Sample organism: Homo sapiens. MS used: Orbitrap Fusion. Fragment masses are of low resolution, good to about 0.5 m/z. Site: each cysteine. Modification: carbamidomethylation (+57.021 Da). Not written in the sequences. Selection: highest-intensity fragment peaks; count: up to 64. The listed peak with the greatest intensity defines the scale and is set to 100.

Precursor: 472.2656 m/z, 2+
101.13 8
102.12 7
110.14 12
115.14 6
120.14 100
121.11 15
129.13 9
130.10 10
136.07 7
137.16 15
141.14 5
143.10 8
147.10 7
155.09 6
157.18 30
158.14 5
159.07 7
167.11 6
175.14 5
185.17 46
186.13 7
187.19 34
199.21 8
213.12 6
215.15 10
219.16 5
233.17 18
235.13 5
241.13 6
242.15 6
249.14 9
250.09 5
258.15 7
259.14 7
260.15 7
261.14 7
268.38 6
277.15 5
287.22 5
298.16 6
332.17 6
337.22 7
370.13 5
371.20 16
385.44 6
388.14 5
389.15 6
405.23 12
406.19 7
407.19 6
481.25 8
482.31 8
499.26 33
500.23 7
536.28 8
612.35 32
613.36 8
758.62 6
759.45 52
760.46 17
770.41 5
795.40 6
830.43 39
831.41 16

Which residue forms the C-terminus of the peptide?
Arginine, written R.

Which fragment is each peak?
y3 +GER(+10) = 371.20, y4 +Q = 499.26, y5 +L = 612.35, y6 +F = 759.45, y7 +A = 830.43, b3 +IAF = 332.17, y4-H2O = 481.25, y4-NH3 = 482.31, a2 = 157.18, y1 or b2 = 185.17, Imm-F = 120.14, y4 iso1 = 500.23, y6 iso1 = 760.46, y7 iso1 = 831.41

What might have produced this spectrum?
1. IAFLQGER(+10): 0.99

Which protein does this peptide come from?
Striatin-3 (STRN3, Q13033), residues 97 to 104 (not unique: other genes encoding it, 1).